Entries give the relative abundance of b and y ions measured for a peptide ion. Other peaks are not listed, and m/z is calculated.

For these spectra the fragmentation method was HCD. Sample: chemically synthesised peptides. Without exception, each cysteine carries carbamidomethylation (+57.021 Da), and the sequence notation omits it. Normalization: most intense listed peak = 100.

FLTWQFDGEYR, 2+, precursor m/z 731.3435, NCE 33
175.119   19% y1 / 261.160   63% b2
338.182   24% y2 / 362.207   28% b3
457.704   1% y7++ / 467.225   4% y3
524.246   81% y4 / 550.743   3% y8++
601.267   1% y9++ / 639.273   37% y5
676.345   1% b5 / 786.342   100% y6
914.400   82% y7 / 1100.480   55% y8
1201.527   65% y9 / 1314.611   4% y10

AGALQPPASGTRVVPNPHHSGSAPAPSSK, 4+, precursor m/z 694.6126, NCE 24
129.066   1% b2 / 147.113   1% y1
200.103   10% b3 / 234.145   1% y2
313.187   14% b4 / 418.230   1% y4
441.246   16% b5 / 513.254   1% y11++
538.298   1% b6 / 630.310   1% y13++
687.331   1% y14++ / 735.858   1% y15++
746.717   4% y23+++ / 779.068   100% y24+++
801.410   1% y9 / 821.754   12% y25+++
859.449   2% y26+++ / 888.442   1% y10
1025.501   1% y11

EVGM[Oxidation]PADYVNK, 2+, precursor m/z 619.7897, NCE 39
147.113   27% y1 / 229.118   14% b2
261.156   78% y2 / 286.140   49% b3
360.224   36% y3 / 403.706   16% y7++
433.175   2% b4 / 523.287   39% y4
530.228   2% b5 / 638.314   25% y5
709.352   18% y6 / 806.404   100% y7
1010.461   5% y9